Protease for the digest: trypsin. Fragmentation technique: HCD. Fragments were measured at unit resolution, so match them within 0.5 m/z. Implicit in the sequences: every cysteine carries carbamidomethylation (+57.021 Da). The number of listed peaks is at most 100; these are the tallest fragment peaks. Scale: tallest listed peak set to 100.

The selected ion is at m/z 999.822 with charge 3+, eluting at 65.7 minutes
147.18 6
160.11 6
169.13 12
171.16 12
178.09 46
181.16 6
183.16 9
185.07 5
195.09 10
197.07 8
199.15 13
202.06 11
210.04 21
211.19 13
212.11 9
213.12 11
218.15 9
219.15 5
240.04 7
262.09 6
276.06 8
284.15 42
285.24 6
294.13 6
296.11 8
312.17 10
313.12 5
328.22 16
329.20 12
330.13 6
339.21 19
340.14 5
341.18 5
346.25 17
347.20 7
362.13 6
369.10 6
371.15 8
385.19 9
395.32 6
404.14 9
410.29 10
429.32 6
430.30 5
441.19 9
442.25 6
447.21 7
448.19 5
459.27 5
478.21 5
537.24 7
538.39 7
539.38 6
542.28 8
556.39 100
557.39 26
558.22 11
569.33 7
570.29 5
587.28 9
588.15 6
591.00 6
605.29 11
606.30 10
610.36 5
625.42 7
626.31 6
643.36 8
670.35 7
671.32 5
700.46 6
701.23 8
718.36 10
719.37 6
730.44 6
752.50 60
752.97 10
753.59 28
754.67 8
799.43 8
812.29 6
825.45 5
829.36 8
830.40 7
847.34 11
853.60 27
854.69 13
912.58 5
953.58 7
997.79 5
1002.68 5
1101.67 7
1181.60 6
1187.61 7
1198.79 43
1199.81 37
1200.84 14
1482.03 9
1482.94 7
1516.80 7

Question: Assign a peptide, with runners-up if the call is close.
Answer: SNCDQLEKPDVETPADPTFTPVPIQAK
Estimated probability: 99%

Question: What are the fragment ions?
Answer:
- y1, 147.18
- y2, 218.15
- y3, 346.25
- y5, 556.39
- y7, 752.50
- y8, 853.60
- y10, 1101.67
- y11, 1198.79
- b2, 202.06
- b3, 362.13
- b5, 605.29
- b6, 718.36
- b7, 847.34
- b10, 1187.61
- b13, 1516.80
- b2-NH3, 185.07
- b5-H2O, 587.28
- b6-NH3, 701.23
- b7-H2O, 829.36
- y3-H2O or y6²⁺, 328.22
- y5+i, 557.39
- y8+i, 854.69
- y11+i, 1199.81

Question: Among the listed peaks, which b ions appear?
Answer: b2, b3, b5, b6, b7, b10 and b13.

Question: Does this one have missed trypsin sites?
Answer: There are none.

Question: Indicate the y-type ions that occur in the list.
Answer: y1, y2, y3, y5, y7, y8, y10 and y11.